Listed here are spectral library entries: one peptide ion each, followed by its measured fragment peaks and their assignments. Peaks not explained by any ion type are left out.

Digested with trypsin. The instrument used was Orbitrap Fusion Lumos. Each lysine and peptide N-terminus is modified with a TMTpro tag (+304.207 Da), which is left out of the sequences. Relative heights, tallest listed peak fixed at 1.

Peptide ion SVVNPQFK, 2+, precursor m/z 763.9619
823.497	1.00 y4
704.424	0.68 b4
590.382	0.41 b3
491.313	0.40 b2
392.245	0.38 b1
709.419	0.38 y3-NH3
598.386	0.29 y2
937.539	0.27 y5
451.319	0.25 y1
929.536	0.13 b6
755.449	0.13 prec-NH3 2+
463.318	0.12 a2
305.213	0.11 tag ion
1036.605	0.11 y6
676.430	0.11 a4
Match confidence: confident

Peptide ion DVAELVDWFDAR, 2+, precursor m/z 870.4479
694.329	1.00 y5
246.155	0.87 y2
1046.560	0.40 b7
719.388	0.38 b4
1320.652	0.36 y11
420.239	0.36 b1
832.474	0.27 b5
519.309	0.16 b2
1221.584	0.12 y10
931.537	0.12 b6
1021.505	0.11 y8
1494.738	0.08 b10
175.118	0.08 y1
361.180	0.07 y3
1232.645	0.07 b8
Match confidence: confident

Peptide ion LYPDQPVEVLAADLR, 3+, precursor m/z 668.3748
581.361	1.00 b2
288.202	0.57 y2
418.298	0.48 b1
921.498	0.42 b5
886.497	0.36 y8
793.440	0.32 b4
1082.618	0.27 y10
658.387	0.23 y6
757.455	0.22 y7
326.170	0.21 internal PVE
545.303	0.21 y5
341.145	0.19 internal PDQ
169.133	0.17 internal PV-CO
985.565	0.12 y9
213.087	0.11 internal PD
197.128	0.09 internal PV
553.366	0.09 a2
390.303	0.07 a1
474.266	0.07 y4
425.239	0.06 internal PVEV
893.502	0.06 a5
229.118	0.05 internal VE
175.119	0.05 y1
868.485	0.04 y8-H2O
403.230	0.03 y3
271.176	0.03 y2-NH3
305.213	0.03 tag ion
201.123	0.03 internal VE-CO
1193.654	0.03 y11-NH3
136.075	0.03 immonium Y
903.487	0.02 b5-H2O
371.192	0.02 internal LAAD
Match confidence: confident